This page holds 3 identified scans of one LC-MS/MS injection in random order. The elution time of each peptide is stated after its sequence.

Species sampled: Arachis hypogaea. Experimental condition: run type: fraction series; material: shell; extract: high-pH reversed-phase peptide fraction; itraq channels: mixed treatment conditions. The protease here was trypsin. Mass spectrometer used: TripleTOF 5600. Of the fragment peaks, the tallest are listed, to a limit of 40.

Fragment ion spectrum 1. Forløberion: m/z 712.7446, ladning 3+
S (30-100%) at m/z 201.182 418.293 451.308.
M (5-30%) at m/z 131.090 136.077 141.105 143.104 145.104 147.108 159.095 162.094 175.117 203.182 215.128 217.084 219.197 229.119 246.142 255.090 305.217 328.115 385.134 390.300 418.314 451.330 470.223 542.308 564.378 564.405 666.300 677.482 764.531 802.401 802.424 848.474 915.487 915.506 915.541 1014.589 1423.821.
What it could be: {"(+304.21)-IPDN(+0.98)GLVSEAASLLK(+304.21)": "very likely, 95%"}
Peak labels: PDN(+0.98) internal at 328.115; PDN(+0.98)G internal at 385.134; a1 at 390.300; b1 at 418.293; y2 at 564.405; y3 at 677.482; y4 at 764.531; b5 at 802.424; b6 at 915.506; b7 at 1014.589
RT (min): 49.7

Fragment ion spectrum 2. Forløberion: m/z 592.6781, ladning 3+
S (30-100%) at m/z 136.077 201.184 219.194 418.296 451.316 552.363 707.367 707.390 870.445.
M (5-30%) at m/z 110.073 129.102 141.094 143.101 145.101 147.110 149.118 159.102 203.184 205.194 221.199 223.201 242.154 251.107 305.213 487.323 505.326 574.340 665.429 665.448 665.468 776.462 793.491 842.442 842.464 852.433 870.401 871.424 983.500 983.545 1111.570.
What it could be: {"(+304.21)-LSSN(+0.98)YIQLTK(+304.21)": "near certain, 99%"}
Peak labels: Imm-Y at 136.077; tag ion at 305.213; b1 at 418.296; y1 at 451.316; b2-H2O at 487.323; b2 at 505.326; y2 at 552.363; b3-H2O at 574.340; y3 at 665.448; b4 at 707.390; b5-H2O at 852.433; b5 at 870.445; b6 at 983.545
RT (min): 23.3

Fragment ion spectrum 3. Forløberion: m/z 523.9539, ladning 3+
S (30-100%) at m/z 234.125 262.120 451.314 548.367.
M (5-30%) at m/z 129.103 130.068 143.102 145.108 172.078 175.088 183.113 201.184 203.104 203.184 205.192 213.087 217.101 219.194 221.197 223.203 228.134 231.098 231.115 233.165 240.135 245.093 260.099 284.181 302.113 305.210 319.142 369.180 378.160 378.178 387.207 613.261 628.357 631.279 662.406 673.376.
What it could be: {"NFGVTEFINPK(+304.21)": "near certain, 98%"}
Peak labels: IN internal at 228.134; a2 at 234.125; b2-NH3 at 245.093; b2 at 262.120; b3-NH3 at 302.113; tag ion at 305.210; b3 at 319.142; TEF internal at 378.160; y1 at 451.314; y2 at 548.367; b6-NH3 at 631.279; y3 at 662.406
RT (min): 28.2